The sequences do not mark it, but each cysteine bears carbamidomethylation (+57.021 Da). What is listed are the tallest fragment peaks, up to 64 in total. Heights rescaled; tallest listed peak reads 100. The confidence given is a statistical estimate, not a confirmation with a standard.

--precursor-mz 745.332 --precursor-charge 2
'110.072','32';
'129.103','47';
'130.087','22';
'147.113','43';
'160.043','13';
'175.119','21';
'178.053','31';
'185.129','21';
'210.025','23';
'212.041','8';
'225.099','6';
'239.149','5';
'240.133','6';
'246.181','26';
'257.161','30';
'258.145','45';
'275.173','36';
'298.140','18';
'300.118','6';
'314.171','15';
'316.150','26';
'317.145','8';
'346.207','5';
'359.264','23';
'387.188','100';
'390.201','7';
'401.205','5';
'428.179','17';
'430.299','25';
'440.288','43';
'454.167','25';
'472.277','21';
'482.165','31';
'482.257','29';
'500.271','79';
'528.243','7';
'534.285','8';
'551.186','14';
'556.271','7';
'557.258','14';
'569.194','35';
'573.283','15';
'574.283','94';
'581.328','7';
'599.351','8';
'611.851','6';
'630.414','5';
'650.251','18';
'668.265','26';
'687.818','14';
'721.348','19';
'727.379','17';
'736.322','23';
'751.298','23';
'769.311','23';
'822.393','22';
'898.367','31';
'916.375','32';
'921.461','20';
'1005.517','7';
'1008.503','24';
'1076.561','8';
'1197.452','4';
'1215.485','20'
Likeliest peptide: DGGDHSVTFPSDQK, probability 99%
Modified residues: none
Elemental formula: C62H92N18O25
Share of listed intensity explained: 56%
Bond coverage: 10 of 13
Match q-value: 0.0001
Measured neutral mass: 1488.649 Da
Stretches of unproven order: G2-D4, P10-S11
Annotated peaks:
'110.072','32' (Imm-H);
'129.103','47' (y1-H2O);
'130.087','22' (y1-NH3);
'147.113','43' (y1);
'160.043','13' (?);
'175.119','21' (?);
'178.053','31' (?);
'185.129','21' (?);
'210.025','23' (?);
'212.041','8' (?);
'225.099','6' (int HS);
'239.149','5' (?);
'240.133','6' (?);
'246.181','26' (?);
'257.161','30' (y2-H2O);
'258.145','45' (y2-NH3);
'275.173','36' (y2);
'298.140','18' (?);
'300.118','6' (int PSD);
'314.171','15' (?);
'316.150','26' (?);
'317.145','8' (?);
'346.207','5' (?);
'359.264','23' (?);
'387.188','100' (?);
'390.201','7' (y3);
'401.205','5' (?);
'428.179','17' (int PSDQ);
'430.299','25' (?);
'440.288','43' (?);
'454.167','25' (a5);
'472.277','21' (?);
'482.165','31' (b5);
'482.257','29' (?);
'500.271','79' (?);
'528.243','7' (?);
'534.285','8' (?);
'551.186','14' (b6-H2O);
'556.271','7' (y5-H2O);
'557.258','14' (y5-NH3);
'569.194','35' (b6);
'573.283','15' (y10++);
'574.283','94' (y5);
'581.328','7' (?);
'599.351','8' (?);
'611.851','6' (?);
'630.414','5' (?);
'650.251','18' (b7-H2O);
'668.265','26' (b7);
'687.818','14' (y13++);
'721.348','19' (y6);
'727.379','17' (?);
'736.322','23' (parent-H2O++);
'751.298','23' (b8-H2O);
'769.311','23' (b8);
'822.393','22' (y7);
'898.367','31' (b9-H2O);
'916.375','32' (b9);
'921.461','20' (y8);
'1005.517','7' (?);
'1008.503','24' (y9);
'1076.561','8' (?);
'1197.452','4' (?);
'1215.485','20' (b12)

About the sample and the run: Recorded for this sample: organism: human gut metagenome; material: feces; clinical group: healthy; extract: protein fraction from sequential DNA/RNA/protein extraction, in-gel tryptic digest. Cleavage enzyme: trypsin. Data acquired on Q Exactive HF.